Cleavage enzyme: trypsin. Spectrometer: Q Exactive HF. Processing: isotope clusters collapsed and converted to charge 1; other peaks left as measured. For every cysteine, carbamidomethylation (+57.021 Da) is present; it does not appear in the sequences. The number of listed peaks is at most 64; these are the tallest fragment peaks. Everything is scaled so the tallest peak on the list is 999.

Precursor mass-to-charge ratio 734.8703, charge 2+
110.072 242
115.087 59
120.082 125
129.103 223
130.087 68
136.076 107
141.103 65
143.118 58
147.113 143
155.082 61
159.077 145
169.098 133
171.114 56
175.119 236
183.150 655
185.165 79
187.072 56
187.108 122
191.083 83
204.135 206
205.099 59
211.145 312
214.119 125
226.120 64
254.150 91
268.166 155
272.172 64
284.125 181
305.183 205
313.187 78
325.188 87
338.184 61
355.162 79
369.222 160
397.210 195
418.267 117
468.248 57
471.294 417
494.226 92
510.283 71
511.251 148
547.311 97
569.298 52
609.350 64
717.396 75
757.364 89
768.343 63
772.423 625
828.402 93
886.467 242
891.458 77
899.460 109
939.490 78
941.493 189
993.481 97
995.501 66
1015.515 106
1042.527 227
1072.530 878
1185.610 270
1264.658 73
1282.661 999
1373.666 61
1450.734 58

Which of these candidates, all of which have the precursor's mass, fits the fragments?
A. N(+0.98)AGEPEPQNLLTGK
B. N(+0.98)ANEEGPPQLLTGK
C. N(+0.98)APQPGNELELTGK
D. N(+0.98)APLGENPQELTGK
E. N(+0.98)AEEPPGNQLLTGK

D
How many b and y ions match? 6 for A, 6 for B, 9 for C, 14 for D and 6 for E.

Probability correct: 95%
Explained peaks:
* 147.113 = y1
* 204.135 = y2
* 305.183 = y3
* 418.267 = y4
* 547.311 = y5
* 772.423 = y7
* 886.467 = y8
* 1015.515 = y9
* 1072.530 = y10
* 1185.610 = y11
* 1282.661 = y12
* 187.072 = b2
* 284.125 = b3
* 397.210 = b4
* 129.103 = y1-H2O
* 130.087 = y1-NH3
* 187.108 = y2-NH3
* 1264.658 = y12-H2O
* 159.077 = a2
* 141.103 = int(AP-CO)
* 143.118 = int(LG-CO)
* 169.098 = int(AP)
* 171.114 = int(LG)
* 183.150 = int(PL-CO)
* 211.145 = int(PL)
* 226.120 = int(PQ)
* 268.166 = int(PLG)
* 355.162 = int(PQE)
* 468.248 = int(PQEL)
* 511.251 = int(PLGEN)
* 569.298 = int(PQELT)